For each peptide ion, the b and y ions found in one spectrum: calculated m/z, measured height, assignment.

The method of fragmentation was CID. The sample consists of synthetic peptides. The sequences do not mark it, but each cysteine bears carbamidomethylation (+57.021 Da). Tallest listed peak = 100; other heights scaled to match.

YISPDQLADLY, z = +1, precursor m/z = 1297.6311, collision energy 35
-----
576.2664 [4] (b5)
594.3134 [12] (y5)
704.3250 [8] (b6)
722.3719 [4] (y6)
817.4091 [15] (b7)
888.4462 [16] (b8)
934.4517 [39] (y8)
1003.4731 [51] (b9)
1021.4836 [42] (y9)
1116.5571 [100] (b10)
-----

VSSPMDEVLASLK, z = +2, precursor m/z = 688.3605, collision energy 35
-----
260.1969 [2] (y2)
347.2289 [8] (y3)
418.2660 [10] (y4)
531.3501 [8] (y5)
551.7943 [76] (y10^2)
595.3103 [100] (y11^2)
617.2599 [4] (b6)
630.4185 [8] (y6)
638.8263 [6] (y12^2)
759.4611 [8] (y7)
845.3710 [4] (b8)
874.4880 [12] (y8)
958.4550 [4] (b9)
1005.5285 [4] (y9)
1029.4921 [4] (b10)
1102.5813 [37] (y10)
1116.5242 [2] (b11)
1189.6133 [18] (y11)
1276.6454 [2] (y12)
-----

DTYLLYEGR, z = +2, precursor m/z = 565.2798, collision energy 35
-----
217.0819 [5] (b2)
232.1404 [7] (y2)
361.1830 [22] (y3)
380.1452 [18] (b3)
457.2425 [21] (y7^2)
493.2293 [42] (b4)
507.7664 [5] (y8^2)
524.2463 [100] (y4)
606.3134 [60] (b5)
637.3304 [60] (y5)
750.4145 [31] (y6)
769.3767 [14] (b6)
898.4193 [9] (b7)
913.4778 [17] (y7)
955.4407 [2] (b8)
-----

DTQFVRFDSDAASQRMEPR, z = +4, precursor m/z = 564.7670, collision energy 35
-----
217.0819 [3] (b2)
272.1717 [6] (y2)
345.1405 [2] (b3)
374.1928 [2] (b6^2)
401.2143 [1] (y3)
416.5314 [1] (y11^3)
452.2269 [2] (y7^2)
487.7455 [6] (y8^2)
492.2089 [4] (b4)
503.8965 [1] (y13^3)
505.2405 [3] (b8^2)
523.2640 [9] (y9^2)
532.2548 [2] (y4)
548.7565 [6] (b9^2)
555.9302 [29] (y14^3)
580.7775 [7] (y10^2)
588.9531 [15] (y15^3)
591.2773 [3] (b5)
606.2700 [1] (b10^2)
624.2935 [9] (y11^2)
637.9758 [100] (y16^3)
641.7886 [3] (b11^2)
677.3071 [2] (b12^2)
680.6620 [35] (y17^3)
681.8069 [63] (y12^2)
694.6497 [2] (b18^3)
720.8231 [1] (b13^2)
755.3412 [8] (y13^2)
-----

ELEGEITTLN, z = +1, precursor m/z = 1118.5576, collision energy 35
-----
429.1980 [2] (b4)
448.2402 [1] (y4)
558.2406 [3] (b5)
561.3243 [3] (y5)
671.3246 [16] (b6)
747.3883 [2] (y7)
772.3723 [10] (b7)
873.4200 [31] (b8)
876.4309 [3] (y8)
986.5041 [100] (b9)
-----

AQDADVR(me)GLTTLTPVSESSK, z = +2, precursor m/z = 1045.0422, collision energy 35
-----
321.1768 [4] (y3)
450.2195 [3] (y4)
501.1940 [2] (b5)
537.2515 [15] (y5)
727.3859 [2] (b14^2)
733.3727 [48] (y7)
745.4147 [2] (y14^2)
770.3792 [5] (b7)
776.9201 [1] (b15^2)
794.9489 [100] (y15^2)
834.4203 [17] (y8)
852.4623 [3] (y16^2)
887.9809 [19] (y17^2)
940.4847 [6] (b9)
945.4944 [9] (y18^2)
947.5044 [5] (y9)
971.9894 [2] (b19^2)
1009.5237 [2] (y19^2)
1142.5801 [6] (b11)
1149.5997 [6] (y11)
1255.6641 [19] (b12)
1262.6838 [1] (y12)
1319.7053 [8] (y13)
1356.7118 [50] (b13)
1489.8220 [1] (y14)
1552.8330 [17] (b15)
1588.8905 [3] (y15)
1639.8650 [2] (b16)
1768.9076 [8] (b17)
1855.9396 [2] (b18)
-----

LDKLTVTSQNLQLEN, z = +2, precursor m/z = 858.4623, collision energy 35
-----
262.1034 [1] (y2)
357.2133 [6] (b3)
375.1874 [9] (y3)
470.2973 [13] (b4)
503.2460 [12] (y4)
571.3450 [21] (b5)
607.3430 [1] (b11^2)
616.3301 [6] (y5)
670.4134 [100] (b6)
671.3723 [27] (b12^2)
727.9143 [18] (b13^2)
730.3730 [9] (y6)
744.4069 [6] (y13^2)
771.4611 [47] (b7)
792.4356 [52] (b14^2)
801.9203 [3] (y14^2)
945.4636 [28] (y8)
986.5517 [21] (b9)
1046.5112 [73] (y9)
1100.5946 [14] (b10)
1145.5797 [20] (y10)
1213.6787 [41] (b11)
1246.6273 [12] (y11)
1341.7373 [42] (b12)
1359.7114 [6] (y12)
1454.8213 [18] (b13)
-----

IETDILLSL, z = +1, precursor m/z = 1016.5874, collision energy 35
-----
445.3021 [2] (y4)
459.2086 [6] (b4)
572.2926 [22] (b5)
685.3767 [81] (b6)
774.4608 [3] (y7)
798.4608 [100] (b7)
885.4928 [50] (b8)
903.5034 [2] (y8)
-----

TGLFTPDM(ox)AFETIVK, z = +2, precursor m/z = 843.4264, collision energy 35
-----
272.1605 [4] (b3)
359.2653 [1] (y3)
419.2289 [4] (b4)
460.3130 [2] (y4)
520.2766 [13] (b5)
583.7917 [14] (y10^2)
589.3555 [2] (y5)
634.3156 [9] (y11^2)
707.8498 [13] (y12^2)
732.3563 [1] (b7)
736.4240 [3] (y6)
764.3918 [4] (y13^2)
807.4611 [2] (y7)
950.4288 [6] (b9)
954.4965 [4] (y8)
1069.5234 [3] (y9)
1097.4972 [1] (b10)
1166.5762 [100] (y10)
1226.5398 [2] (b11)
1267.6239 [34] (y11)
1414.6923 [4] (y12)
1440.6715 [2] (b13)
1539.7400 [2] (b14)
-----

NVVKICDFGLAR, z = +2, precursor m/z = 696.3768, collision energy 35
-----
214.1186 [7] (b2)
246.1561 [7] (y2)
313.1870 [24] (b3)
357.7020 [1] (b6^2)
359.2401 [3] (y3)
415.2155 [2] (b7^2)
416.2616 [7] (y4)
419.6974 [1] (y7^2)
441.2820 [6] (b4)
476.2395 [2] (y8^2)
488.7497 [1] (b8^2)
517.2604 [4] (b9^2)
540.2869 [45] (y9^2)
554.3661 [24] (b5)
563.3300 [83] (y5)
573.8024 [2] (b10^2)
589.8212 [100] (y10^2)
609.3210 [2] (b11^2)
639.3553 [14] (y11^2)
678.3569 [48] (y6)
714.3967 [2] (b6)
829.4236 [52] (b7)
838.3876 [74] (y7)
951.4717 [95] (y8)
976.4921 [3] (b8)
1033.5135 [2] (b9)
1079.5667 [60] (y9)
1146.5975 [6] (b10)
1178.6350 [21] (y10)
1217.6348 [4] (b11)
-----